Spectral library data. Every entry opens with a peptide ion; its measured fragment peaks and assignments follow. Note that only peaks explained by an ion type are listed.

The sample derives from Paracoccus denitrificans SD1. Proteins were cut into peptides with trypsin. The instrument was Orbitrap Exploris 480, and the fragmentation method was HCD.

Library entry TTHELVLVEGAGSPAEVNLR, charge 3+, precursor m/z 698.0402
[
145.060:4 GS internal,
169.097:3 PA internal,
175.119:41 y1,
185.092:6 b2-H2O,
185.165:10 LV-CO internal,
187.071:7 EG internal,
213.159:8 LV internal,
229.118:6 VE internal,
340.159:6 b3,
399.727:43 y7^2,
402.244:3 y3,
443.239:6 y8^2,
462.748:7 y9-H2O^2,
469.203:11 b4,
501.315:10 y4,
511.780:3 b9^2,
526.784:6 y11-H2O^2,
540.290:8 b10^2,
582.283:19 b5,
630.359:16 y5,
653.360:6 a6,
681.353:48 b6,
701.396:18 y6,
776.421:3 b7-H2O,
794.440:49 b7,
798.446:100 y7,
885.482:13 y8,
893.508:21 b8,
924.485:7 y9-H2O,
942.501:45 y9,
1022.553:8 b9,
1052.548:8 y11-H2O,
1070.558:15 y11,
1079.575:10 b10,
1181.589:6 y12-H2O,
1199.607:8 y12
]
Assignment confidence: near certain, 99%

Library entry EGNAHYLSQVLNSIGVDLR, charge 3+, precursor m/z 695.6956
[
173.128:6 LS-CO internal,
175.119:18 y1,
183.113:5 LS-H2O internal,
184.071:3 NS-H2O internal,
198.087:5 SQ-H2O internal,
201.123:5 LS internal,
202.082:8 NS internal,
216.098:10 SQ internal,
228.134:7 QV internal,
288.203:87 y2,
297.156:9 SQV-H2O internal,
315.166:8 SQV internal,
403.233:8 y3,
427.694:5 b8-H2O^2,
491.198:2 b5-H2O,
491.722:14 b9-H2O^2,
500.728:16 b9^2,
502.297:5 y4,
509.211:12 b5,
541.252:4 b10-H2O^2,
550.259:14 b10^2,
559.319:100 y5,
654.260:13 b6-H2O,
672.274:16 b6,
672.403:36 y6,
698.337:6 b13-H2O^2,
707.340:4 b13^2,
707.839:4 b13^2 iso1,
759.435:46 y7,
767.348:14 b7-H2O,
785.355:18 b7,
854.382:12 b8-H2O,
855.459:7 y8-H2O,
856.458:21 y8-NH3,
872.384:12 b8,
873.482:86 y8,
969.543:15 y9-NH3,
982.436:29 b9-H2O,
986.562:35 y9,
1000.449:52 b9,
1071.517:5 a10,
1081.504:8 b10-H2O,
1085.626:6 y10,
1099.515:46 b10,
1212.607:8 b11
]
Assignment confidence: near certain, 99%

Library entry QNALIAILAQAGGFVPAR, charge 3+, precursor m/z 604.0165
[
157.134:4 AL-CO internal,
158.092:3 y1-NH3,
172.108:4 y3^2,
175.119:13 y1,
185.129:11 AL internal,
200.102:22 AQ internal,
297.118:6 b3-NH3,
298.214:3 ALI internal,
313.187:6 LAQ internal,
314.145:12 b3,
326.181:19 y3-NH3,
343.209:34 y3,
369.249:3 ALIA internal,
410.202:7 b4-NH3,
427.231:4 b4,
442.277:11 y4,
523.288:6 b5-NH3,
540.315:6 b5,
589.349:11 y5,
593.340:4 b6-H2O,
594.328:13 b6-NH3,
611.351:27 b6,
646.367:25 y6,
703.389:100 y7,
707.411:14 b7-NH3,
724.436:43 b7,
774.425:64 y8,
820.493:5 b8-NH3,
837.516:5 b8,
885.456:10 y9-NH3,
902.486:30 y9,
973.521:13 y10
]
Assignment confidence: near certain, 98%

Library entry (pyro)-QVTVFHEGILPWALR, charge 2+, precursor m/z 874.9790
[
157.133:3 AL-CO internal,
159.092:9 imm W,
175.119:33 y1,
185.129:11 AL internal,
257.139:7 FH-CO internal,
267.109:11 HE internal,
285.134:17 FH internal,
288.203:3 y2,
294.145:3 b3-H2O,
312.155:22 b3,
359.240:7 y3,
383.229:22 a4,
393.214:23 b4-H2O,
411.224:45 b4,
414.177:9 FHE internal,
558.291:7 b5,
587.332:3 y10-H2O^2,
596.335:62 y10^2,
625.351:5 y5-NH3,
642.372:72 y5,
667.357:18 a6,
669.868:32 y11^2,
695.349:43 b6,
719.404:7 y12^2,
755.456:36 y6,
769.930:8 y13^2,
796.398:8 a7,
824.395:35 b7,
865.977:15 precursor-H2O^2,
868.539:9 y7,
881.415:19 b8,
925.562:100 y8,
966.500:7 a9,
994.499:32 b9,
1054.605:95 y9,
1107.586:29 b10,
1191.663:66 y10,
1338.735:42 y11,
1390.720:3 b12
]
Assignment confidence: near certain, 99%